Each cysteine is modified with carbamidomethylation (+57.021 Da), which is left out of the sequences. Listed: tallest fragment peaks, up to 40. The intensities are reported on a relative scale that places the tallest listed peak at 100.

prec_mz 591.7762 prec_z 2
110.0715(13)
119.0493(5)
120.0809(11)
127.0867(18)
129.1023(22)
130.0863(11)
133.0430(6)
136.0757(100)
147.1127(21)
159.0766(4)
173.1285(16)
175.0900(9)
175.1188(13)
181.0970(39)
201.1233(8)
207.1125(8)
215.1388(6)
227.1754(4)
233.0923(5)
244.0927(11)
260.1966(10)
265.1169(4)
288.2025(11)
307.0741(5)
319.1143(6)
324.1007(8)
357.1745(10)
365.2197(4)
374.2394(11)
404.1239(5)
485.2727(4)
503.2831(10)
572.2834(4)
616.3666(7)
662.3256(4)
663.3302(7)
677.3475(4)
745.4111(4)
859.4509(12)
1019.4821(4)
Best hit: YCNEIENLK
Match probability: 99%
Alternative assignments: nothing close
Mods: only the fixed ones
Elemental formula: C50H79N13O18S
Theoretical neutral mass: 1181.5387 Da
Error: -0.7 ppm
Cleavages seen: 8 of 8
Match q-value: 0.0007
Taxon: Spodoptera frugiperda
Observed mass: 1181.538 Da
Order taken from the database: none
Assigned peaks:
y1-H2O	129.1023
y1-NH3	130.0863
immonium C(cam)	133.0430
immonium Y	136.0757
y1	147.1127
int. NE	244.0927
y2	260.1966
b2	324.1007
int. NEI	357.1745
y3	374.2394
int. CNE	404.1239
y4-H2O	485.2727
y4	503.2831
y5	616.3666
y6	745.4111
y7	859.4509
y8	1019.4821

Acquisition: Organisms in this study: Spodoptera frugiperda and Trichoplusia ni. The sample: strain: Sf21; material: cells; extract: tryptic peptides, high pH reversed-phase prefractionated; method: MaxQuant Andromeda peak list, HCD FTMS. The digesting enzyme was trypsin. Processing: isotope clusters collapsed and converted to charge 1; other peaks left as measured.